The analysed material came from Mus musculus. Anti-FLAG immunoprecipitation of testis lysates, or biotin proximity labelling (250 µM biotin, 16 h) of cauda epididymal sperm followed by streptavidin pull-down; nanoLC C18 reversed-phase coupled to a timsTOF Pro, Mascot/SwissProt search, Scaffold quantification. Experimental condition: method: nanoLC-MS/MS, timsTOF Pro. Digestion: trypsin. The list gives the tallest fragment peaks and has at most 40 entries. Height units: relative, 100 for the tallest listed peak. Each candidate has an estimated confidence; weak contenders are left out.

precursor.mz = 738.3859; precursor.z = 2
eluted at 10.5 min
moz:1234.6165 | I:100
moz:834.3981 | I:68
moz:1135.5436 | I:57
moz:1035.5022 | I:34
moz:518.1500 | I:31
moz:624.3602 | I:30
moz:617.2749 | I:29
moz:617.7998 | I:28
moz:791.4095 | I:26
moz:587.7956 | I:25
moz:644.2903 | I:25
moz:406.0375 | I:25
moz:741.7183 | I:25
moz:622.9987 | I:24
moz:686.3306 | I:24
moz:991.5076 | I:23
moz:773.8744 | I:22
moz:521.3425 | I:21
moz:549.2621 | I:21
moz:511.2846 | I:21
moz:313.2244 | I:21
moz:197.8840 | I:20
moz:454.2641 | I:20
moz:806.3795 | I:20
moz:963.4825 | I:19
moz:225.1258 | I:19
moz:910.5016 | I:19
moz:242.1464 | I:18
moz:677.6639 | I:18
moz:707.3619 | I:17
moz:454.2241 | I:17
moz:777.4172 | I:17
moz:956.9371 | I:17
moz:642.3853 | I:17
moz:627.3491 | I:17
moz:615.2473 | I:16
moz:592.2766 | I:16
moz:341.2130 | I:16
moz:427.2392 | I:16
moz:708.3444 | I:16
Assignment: (cam)-LAVTSLEGVGESTR
P(correct): 40%
Also possible: none close
Assigned peaks: 1234.6165 -> y12+ | 834.3981 -> y8+ | 1135.5436 -> y11+ | 624.3602 -> b6-H2O+ | 617.7998 -> y12++ | 549.2621 -> y5+ | 511.2846 -> b5-H2O+ | 313.2244 -> a3+ | 242.1464 -> b2+ | 642.3853 -> b6+ | 341.2130 -> b3+